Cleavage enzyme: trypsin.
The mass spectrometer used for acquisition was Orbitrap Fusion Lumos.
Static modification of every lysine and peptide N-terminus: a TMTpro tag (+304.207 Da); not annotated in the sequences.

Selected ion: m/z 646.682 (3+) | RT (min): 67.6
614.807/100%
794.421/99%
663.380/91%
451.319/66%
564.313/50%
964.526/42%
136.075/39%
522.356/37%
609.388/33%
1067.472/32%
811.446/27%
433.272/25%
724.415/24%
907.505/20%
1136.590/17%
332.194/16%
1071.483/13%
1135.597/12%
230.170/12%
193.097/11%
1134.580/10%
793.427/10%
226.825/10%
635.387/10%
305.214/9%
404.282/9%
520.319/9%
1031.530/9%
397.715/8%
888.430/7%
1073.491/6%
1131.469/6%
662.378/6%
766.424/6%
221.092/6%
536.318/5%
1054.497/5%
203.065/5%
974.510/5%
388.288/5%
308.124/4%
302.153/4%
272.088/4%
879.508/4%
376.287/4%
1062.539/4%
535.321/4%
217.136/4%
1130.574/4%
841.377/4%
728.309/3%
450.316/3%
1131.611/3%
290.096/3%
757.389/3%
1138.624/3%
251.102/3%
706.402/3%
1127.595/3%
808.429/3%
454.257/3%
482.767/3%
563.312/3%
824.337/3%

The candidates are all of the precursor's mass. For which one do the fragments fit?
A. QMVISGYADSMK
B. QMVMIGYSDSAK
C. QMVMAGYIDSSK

The answer is B. Count the b and y ions that match: 4 for A, 14 for B and 5 for C.

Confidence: 99%
Marked peaks:
mz,ion
136.08,Y immonium
193.10,internal-GY-CO
203.07,internal-SD
221.09,internal-GY
251.10,internal-YS
272.09,internal-SDS-H2O
290.10,internal-SDS
302.15,internal-MIG
305.21,whole tag
308.12,internal-GYS
397.72,y5-NH3^2
433.27,b1
451.32,y1
522.36,y2
536.32,a2
564.31,b2
609.39,y3
635.39,a3
663.38,b3
706.40,y4-H2O
724.42,y4
766.42,a4
794.42,b4
811.45,y5
879.51,a5
907.51,b5
964.53,b6
974.51,y6
1031.53,y7
1127.60,b7